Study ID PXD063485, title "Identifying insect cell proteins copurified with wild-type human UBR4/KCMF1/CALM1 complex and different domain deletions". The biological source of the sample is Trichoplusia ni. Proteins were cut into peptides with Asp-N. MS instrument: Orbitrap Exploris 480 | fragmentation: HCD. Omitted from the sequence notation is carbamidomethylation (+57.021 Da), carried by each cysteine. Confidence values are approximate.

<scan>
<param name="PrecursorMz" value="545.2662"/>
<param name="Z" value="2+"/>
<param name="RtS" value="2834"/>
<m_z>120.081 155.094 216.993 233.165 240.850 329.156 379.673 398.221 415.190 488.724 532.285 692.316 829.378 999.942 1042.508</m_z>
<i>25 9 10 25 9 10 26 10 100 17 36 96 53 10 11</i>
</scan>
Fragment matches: 532.29: y5, 692.32: y6 +C, 829.38: y7 +H, 415.19: y7^2+, 488.72: y8^2+ +F, 398.22: b3 +LFH, 233.17: a2, 120.08: immonium F
Best candidate: LFHCSQARA - 0.99
Mods: only the fixed ones
Monoisotopic mass: 1088.5185 Da
Backbone bonds with an ion: 4 of 8
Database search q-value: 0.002
Protein: Trithorax group protein osa (LOC113499557, A0A7E5W5B5)
Organism: Trichoplusia ni
Residues the ladder does not order: S5-A9